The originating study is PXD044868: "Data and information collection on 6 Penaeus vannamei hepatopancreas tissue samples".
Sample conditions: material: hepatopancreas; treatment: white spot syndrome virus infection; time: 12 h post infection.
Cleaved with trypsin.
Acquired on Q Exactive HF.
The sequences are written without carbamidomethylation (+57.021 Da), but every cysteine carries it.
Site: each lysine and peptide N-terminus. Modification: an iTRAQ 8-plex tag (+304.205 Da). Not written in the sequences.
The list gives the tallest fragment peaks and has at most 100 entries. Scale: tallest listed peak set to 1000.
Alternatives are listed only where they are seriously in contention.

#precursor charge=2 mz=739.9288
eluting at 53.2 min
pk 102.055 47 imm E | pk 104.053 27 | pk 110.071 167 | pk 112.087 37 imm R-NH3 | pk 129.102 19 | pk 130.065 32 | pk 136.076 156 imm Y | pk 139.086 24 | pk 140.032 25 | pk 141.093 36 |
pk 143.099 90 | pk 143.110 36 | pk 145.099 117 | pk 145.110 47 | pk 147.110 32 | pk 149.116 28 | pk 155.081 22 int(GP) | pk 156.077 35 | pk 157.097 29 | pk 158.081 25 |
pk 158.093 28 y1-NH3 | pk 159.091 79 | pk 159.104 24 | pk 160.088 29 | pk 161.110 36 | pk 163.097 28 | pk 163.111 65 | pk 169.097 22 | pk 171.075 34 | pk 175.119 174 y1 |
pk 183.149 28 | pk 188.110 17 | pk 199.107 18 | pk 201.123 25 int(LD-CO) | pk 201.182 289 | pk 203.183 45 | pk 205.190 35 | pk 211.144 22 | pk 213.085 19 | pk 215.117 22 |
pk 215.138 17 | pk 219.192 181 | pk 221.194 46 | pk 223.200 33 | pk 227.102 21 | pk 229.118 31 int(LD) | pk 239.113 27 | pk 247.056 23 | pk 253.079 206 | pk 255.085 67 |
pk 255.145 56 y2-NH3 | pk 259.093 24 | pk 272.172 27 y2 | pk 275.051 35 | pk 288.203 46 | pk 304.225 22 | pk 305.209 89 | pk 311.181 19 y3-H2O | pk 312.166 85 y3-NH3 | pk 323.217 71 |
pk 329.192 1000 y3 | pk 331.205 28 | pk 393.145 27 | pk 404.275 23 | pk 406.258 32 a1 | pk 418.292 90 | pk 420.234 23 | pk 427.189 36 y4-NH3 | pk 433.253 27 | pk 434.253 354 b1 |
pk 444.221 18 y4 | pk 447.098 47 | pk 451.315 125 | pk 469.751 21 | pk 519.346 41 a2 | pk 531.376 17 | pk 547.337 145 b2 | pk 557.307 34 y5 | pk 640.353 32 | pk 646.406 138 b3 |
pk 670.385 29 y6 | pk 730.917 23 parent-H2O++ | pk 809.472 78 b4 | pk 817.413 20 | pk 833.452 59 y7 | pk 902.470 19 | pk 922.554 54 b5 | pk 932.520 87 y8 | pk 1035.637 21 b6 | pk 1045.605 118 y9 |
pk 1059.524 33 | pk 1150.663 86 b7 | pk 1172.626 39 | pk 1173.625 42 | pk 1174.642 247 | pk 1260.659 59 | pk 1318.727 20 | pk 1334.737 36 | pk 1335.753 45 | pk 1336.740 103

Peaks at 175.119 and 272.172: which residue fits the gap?
Spacing 97.053 -> proline (P), residue mass 97.053.

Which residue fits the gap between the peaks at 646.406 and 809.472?
Here the gap is 163.066, a match for tyrosine (Y) with its residue mass of 163.063.

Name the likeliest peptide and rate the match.
1) EIVYLLDGPR (0.99)

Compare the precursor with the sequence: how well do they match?
Error in ppm: -1.1 (calculated m/z 739.9296).

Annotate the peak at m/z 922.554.
Ion b5 is the peak at m/z 922.554: the first 5 residues (EIVYL), charge 1+.

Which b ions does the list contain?
b1, b2, b3, b4, b5, b6 and b7.

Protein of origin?
Uncharacterized protein (C7M84_006261, A0A423TFQ5), residues 535 to 544.